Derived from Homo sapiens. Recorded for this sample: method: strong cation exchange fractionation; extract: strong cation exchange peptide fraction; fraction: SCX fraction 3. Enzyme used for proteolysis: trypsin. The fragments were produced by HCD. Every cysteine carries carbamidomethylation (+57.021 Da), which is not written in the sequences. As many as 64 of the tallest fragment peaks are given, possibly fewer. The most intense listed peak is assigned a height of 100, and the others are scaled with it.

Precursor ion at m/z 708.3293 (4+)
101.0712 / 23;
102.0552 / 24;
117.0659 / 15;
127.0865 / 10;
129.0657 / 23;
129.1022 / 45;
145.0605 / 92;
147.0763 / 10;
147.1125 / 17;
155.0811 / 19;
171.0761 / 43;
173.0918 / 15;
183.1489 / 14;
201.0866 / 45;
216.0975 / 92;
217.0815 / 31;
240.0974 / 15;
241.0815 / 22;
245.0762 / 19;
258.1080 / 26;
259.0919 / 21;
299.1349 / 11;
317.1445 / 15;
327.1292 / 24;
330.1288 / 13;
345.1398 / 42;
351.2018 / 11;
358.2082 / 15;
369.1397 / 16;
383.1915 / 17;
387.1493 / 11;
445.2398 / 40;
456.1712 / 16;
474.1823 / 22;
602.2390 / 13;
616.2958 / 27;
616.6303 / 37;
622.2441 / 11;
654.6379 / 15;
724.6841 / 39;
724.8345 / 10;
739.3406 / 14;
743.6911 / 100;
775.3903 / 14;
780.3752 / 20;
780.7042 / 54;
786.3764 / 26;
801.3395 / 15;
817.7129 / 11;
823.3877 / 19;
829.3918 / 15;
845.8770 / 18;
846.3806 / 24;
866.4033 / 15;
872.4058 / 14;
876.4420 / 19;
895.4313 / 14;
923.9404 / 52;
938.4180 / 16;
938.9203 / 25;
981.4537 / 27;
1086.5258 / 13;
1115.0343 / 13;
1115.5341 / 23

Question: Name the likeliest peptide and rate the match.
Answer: SGAEEQGPIDGPSKSGAEEQTSKDSPNK (0.99)

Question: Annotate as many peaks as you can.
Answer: [(147.1125, "y1"), (358.2082, "y3"), (445.2398, "y4"), (775.3903, "y7"), (876.4420, "y8"), (739.3406, "y14^2"), (895.4313, "y17^2"), (923.9404, "y18^2"), (616.2958, "y18^3"), (981.4537, "y19^2"), (654.6379, "y19^3"), (1086.5258, "y21^2"), (724.6841, "y21^3"), (1115.0343, "y22^2"), (743.6911, "y22^3"), (786.3764, "y23^3"), (829.3918, "y24^3"), (872.4058, "y25^3"), (145.0605, "b2"), (216.0975, "b3"), (345.1398, "b4"), (474.1823, "b5"), (602.2390, "b6"), (129.1022, "y1-18"), (1115.5341, "y10-18"), (327.1292, "b4-18"), (456.1712, "b5-18"), (117.0659, "a2"), (317.1445, "a4"), (127.0865, "internal GP-28"), (129.0657, "internal GA"), (155.0811, "internal GP"), (173.0918, "internal AE-28"), (201.0866, "internal AE"), (240.0974, "internal EQ-18"), (241.0815, "internal EE-18"), (258.1080, "internal EQ"), (259.0919, "internal EE"), (299.1349, "internal SPN"), (330.1288, "internal AEE"), (369.1397, "internal EEQ-18"), (383.1915, "internal GPID"), (387.1493, "internal EEQ"), (101.0712, "immonium Q"), (102.0552, "immonium E"), (616.6303, "y18^3 13C")]

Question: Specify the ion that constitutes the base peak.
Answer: Peak at m/z 743.6911, assigned y22^3: the last 22 residues (GPIDGPSKSGAEEQTSKDSPNK), charge 3+.

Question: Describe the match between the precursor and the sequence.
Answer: The deviation from the calculated m/z of 708.3298 is -0.7 ppm.